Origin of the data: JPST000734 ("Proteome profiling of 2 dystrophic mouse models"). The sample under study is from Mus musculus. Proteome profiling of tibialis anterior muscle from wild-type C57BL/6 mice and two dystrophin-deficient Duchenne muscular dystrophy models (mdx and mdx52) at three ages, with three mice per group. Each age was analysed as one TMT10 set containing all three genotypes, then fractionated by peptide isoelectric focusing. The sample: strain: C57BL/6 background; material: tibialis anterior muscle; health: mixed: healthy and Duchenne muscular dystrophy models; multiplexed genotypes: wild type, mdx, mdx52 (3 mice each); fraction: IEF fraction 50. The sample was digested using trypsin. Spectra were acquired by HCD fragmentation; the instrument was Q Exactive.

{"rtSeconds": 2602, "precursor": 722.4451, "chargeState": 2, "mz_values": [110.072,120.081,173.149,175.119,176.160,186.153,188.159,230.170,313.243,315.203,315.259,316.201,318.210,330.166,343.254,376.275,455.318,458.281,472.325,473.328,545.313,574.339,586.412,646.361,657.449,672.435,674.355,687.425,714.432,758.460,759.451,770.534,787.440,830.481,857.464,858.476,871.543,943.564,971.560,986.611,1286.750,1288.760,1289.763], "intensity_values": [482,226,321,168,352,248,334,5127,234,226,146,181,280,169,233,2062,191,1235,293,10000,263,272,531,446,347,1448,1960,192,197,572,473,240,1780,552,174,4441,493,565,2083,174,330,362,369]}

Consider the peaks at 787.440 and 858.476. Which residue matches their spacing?
A residue mass of 71.037, that of alanine (A), matches the observed gap of 71.036.

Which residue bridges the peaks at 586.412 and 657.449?
The two peaks differ by 71.037; this matches alanine (A), residue mass 71.037.

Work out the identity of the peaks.
tag ion: 230.170
internal SEL: 330.166
y1: 376.275
y2-H2O: 455.318
b1: 458.281
y2: 473.328
b2: 545.313
y3: 586.412
a3: 646.361
y4: 657.449
b3: 674.355
y5: 770.534
b4: 787.440
a5: 830.481
b5: 858.476
a6: 943.564
b6: 971.560
y7: 986.611

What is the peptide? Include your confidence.
1. (tmt)-K(succ)SELAIPK(tmt) [fairly high, 90%]

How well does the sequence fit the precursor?
That is an error of +0.4 ppm, since the calculated m/z is 722.4448.